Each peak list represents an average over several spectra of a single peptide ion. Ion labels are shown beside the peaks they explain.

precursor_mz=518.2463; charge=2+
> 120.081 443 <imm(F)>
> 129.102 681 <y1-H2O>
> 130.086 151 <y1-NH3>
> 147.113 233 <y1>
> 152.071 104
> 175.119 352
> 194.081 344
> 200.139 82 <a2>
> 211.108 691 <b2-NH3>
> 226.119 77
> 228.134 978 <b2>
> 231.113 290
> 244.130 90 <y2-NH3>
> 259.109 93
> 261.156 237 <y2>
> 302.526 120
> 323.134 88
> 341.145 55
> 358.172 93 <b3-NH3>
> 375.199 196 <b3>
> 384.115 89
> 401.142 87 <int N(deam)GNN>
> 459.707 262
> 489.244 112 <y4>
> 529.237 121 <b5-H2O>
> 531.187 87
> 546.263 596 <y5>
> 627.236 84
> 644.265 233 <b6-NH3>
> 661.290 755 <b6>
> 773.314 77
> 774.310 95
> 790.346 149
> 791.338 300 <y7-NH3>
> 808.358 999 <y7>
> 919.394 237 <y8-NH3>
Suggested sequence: VQFN(deam)GNNNK, strong, 95%; else VQFNGN(deam)NNK, very weak, 5%
Modifications: deamidation on N4
Share of listed intensity explained: 76%
Residues whose order the peaks leave open: V1-Q2

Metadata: Sample from Escherichia coli. The fragmentation method was HCD.